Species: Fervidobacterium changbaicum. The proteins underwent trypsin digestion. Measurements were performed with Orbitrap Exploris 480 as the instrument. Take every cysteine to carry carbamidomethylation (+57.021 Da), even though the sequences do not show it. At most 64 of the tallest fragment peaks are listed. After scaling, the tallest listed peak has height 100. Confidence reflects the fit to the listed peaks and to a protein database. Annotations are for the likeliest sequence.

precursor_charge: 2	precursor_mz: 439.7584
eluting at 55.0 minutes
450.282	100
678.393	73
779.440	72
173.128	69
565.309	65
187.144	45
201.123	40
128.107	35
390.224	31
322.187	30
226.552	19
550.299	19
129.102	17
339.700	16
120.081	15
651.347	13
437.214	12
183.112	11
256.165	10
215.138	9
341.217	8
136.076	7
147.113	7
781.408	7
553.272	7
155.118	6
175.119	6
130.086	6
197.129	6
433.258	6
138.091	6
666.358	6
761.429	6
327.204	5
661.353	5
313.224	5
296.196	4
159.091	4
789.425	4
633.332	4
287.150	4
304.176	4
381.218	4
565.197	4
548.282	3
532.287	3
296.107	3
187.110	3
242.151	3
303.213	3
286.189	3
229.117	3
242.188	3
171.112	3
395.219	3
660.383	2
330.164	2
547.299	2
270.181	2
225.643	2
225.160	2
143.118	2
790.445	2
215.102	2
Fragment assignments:
  147.113 y1 +K
  303.213 y2 +R
  450.282 y3 +F
  565.309 y4 +D
  678.393 y5 +L
  339.700 y5^2
  779.440 y6 +T
  390.224 y6^2
  201.123 b2 +VT
  129.102 y1-18
  130.086 y1-17
  286.189 y2-17
  433.258 y3-17
  547.299 y4-18
  548.282 y4-17
  660.383 y5-18
  761.429 y6-18
  381.218 y6-18^2
  183.112 b2-18
  296.196 b3-18
  173.128 a2
  187.144 int(TL-28)
  197.129 int(TL-18)
  215.138 int(TL)
  229.117 int(LD)
  304.176 int(FR)
  330.164 int(TLD)
  532.287 int(LDFR)
  120.081 immonium F
Suggested sequence: VTLDFRK
Confidence in the match: 0.99
Modifications: none; Formula: C40H67N11O11; Calculated monoisotopic mass: 877.5022 Da; Error: +0.1 ppm; Cleavages seen: 6 of 6; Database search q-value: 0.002; Protein: Uncharacterized protein (CBS1_04960, A0ABX5QRW9); Species: Fervidobacterium changbaicum; Specificity: one end was not made by the enzyme